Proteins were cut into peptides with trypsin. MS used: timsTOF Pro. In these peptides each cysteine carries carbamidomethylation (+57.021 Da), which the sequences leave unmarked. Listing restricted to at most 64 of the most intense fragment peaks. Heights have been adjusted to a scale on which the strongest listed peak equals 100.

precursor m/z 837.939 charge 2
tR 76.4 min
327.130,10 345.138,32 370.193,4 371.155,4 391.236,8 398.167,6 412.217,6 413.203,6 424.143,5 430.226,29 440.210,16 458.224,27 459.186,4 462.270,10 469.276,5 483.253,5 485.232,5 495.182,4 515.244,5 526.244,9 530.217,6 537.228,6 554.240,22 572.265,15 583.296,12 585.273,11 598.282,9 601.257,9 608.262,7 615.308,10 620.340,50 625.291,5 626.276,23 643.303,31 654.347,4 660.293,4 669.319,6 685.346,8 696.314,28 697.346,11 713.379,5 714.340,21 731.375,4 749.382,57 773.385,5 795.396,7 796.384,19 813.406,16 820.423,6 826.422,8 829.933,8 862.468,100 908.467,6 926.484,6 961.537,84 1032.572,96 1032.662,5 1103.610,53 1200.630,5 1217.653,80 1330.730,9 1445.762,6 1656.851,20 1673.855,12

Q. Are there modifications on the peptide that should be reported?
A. None to report.

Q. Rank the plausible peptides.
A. GATDINAAVLEGTAMLK 0.99

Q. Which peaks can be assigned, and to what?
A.
- b4-18, 327.13
- b4, 345.14
- y3, 391.24
- a5, 430.23
- b5-18, 440.21
- b5, 458.22
- y4, 462.27
- b6, 572.27
- a7, 615.31
- y6, 620.34
- b7-18, 625.29
- b7-17, 626.28
- b7, 643.30
- b8, 714.34
- y7-18, 731.38
- y7, 749.38
- b9-18, 795.40
- b9-17, 796.38
- b9, 813.41
- y8, 862.47
- b10, 926.48
- y9, 961.54
- y10, 1032.57
- y11, 1103.61
- y12-17, 1200.63
- y12, 1217.65
- y13, 1330.73
- y14, 1445.76

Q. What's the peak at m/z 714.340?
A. The identity of the m/z 714.340 peak is b8: the first 8 residues (GATDINAA), charge 1+.

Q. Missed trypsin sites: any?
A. It has none.

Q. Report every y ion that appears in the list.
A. y3, y4, y6, y7, y8, y9, y10, y11, y12, y13 and y14.

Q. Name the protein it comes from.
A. Inter-alpha-trypsin inhibitor heavy chain H3-like (LOC110494030, A0A8C7VP41, Oncorhynchus mykiss), residues 345 to 361 (not unique: other genes encoding it, 1).